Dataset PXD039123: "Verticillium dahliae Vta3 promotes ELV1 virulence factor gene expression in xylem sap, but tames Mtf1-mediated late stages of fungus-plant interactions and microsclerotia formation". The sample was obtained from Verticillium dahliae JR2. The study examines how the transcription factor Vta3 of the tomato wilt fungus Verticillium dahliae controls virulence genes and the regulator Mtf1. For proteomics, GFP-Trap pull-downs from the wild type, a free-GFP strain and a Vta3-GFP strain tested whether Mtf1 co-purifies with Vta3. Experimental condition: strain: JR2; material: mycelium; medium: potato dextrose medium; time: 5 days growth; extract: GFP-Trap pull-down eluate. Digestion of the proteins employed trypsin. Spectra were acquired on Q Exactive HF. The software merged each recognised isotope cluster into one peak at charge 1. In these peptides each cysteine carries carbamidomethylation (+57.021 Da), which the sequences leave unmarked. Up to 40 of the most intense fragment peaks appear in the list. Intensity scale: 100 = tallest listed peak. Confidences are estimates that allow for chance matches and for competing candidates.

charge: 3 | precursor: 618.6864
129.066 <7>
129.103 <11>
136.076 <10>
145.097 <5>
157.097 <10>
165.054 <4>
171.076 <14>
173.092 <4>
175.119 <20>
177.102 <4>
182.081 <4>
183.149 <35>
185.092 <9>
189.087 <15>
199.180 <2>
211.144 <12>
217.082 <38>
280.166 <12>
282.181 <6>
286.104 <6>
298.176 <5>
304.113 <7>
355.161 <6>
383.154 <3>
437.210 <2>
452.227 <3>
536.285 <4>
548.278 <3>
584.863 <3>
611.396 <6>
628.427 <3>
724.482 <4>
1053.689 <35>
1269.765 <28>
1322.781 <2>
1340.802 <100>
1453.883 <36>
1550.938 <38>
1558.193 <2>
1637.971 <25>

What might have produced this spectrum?
TDSPIATDAQLIALLRR
Assignment confidence: 99%
Lower-ranked matches: none

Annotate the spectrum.
int. AT-CO	145.10
int. SP-CO	157.10
int. AT	173.09
y_1	175.12
int. PI-CO	183.15
int. SP	185.09
a_2	189.09
int. PI	211.14
b_2	217.08
int. SPI-H2O	280.17
int. PIA	282.18
b_3-H2O	286.10
int. SPI	298.18
b_3	304.11
b_4-H2O	383.15
y_10(2+)	584.86
y_5-NH3	611.40
y_5	628.43
y_6-NH3	724.48
y_9	1053.69
y_11	1269.77
y_12-H2O	1322.78
y_12	1340.80
y_13	1453.88
y_14	1550.94
y_15	1637.97

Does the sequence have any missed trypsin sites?
Missed cleavage count: 1; located after R16.

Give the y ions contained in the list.
y1, y5, y9, y10, y11, y12, y13, y14 and y15.

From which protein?
Altered inheritance of mitochondria protein 41 (AIM41, A0AA45AS33), residues 80 to 96.

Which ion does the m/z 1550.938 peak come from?
m/z 1550.938 is identified as y_14, representing the last 14 residues (PIATDAQLIALLRR), charge 1+.